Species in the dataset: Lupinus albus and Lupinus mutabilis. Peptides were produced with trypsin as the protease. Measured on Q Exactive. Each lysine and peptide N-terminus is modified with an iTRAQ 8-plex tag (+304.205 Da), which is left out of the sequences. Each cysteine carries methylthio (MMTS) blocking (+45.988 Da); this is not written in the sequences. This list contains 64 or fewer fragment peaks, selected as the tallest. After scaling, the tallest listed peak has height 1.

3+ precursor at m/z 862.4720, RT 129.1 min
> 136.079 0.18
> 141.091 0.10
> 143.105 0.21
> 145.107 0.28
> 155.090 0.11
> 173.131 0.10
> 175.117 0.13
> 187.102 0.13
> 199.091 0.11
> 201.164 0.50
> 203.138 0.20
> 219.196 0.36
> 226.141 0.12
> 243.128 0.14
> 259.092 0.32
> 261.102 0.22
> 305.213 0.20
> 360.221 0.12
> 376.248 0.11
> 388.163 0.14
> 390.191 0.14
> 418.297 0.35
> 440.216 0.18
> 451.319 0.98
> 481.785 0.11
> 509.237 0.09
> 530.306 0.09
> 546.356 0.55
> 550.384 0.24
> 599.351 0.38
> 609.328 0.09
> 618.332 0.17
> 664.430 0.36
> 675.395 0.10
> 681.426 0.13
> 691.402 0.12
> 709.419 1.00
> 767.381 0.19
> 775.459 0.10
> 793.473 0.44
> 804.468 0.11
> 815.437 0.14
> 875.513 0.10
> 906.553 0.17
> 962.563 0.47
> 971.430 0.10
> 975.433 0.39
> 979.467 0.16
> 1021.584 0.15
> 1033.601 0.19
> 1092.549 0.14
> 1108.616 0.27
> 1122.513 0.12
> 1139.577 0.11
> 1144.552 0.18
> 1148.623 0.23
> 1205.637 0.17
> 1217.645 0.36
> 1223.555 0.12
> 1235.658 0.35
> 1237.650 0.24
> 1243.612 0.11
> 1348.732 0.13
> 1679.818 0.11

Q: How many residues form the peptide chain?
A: 18 residues.

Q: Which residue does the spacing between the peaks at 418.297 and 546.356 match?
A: The separation is 128.059, consistent with glutamine (Q) at residue mass 128.059.

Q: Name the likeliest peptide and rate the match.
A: IQYPGVADSIESDIENVK
Estimated confidence: confident

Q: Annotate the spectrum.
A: 305.213 intact tag, 418.297 b1, 440.216 internal-PGVAD, 451.319 y1, 546.356 b2, 550.384 y2, 664.430 y3, 681.426 a3, 691.402 b3-18, 709.419 b3, 775.459 y4-18, 793.473 y4, 906.553 y5, 962.563 b6, 1021.584 y6, 1033.601 b7, 1108.616 y7, 1148.623 b8, 1217.645 b9-18, 1235.658 b9, 1237.650 y8, 1348.732 b10

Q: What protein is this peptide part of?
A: Putative cadmium-transporting ATPase (Lalb_Chr02g0147261, A0A6A4R0K8, Lupinus albus), residues 322 to 339; the same sequence is also encoded elsewhere (other genes: 2).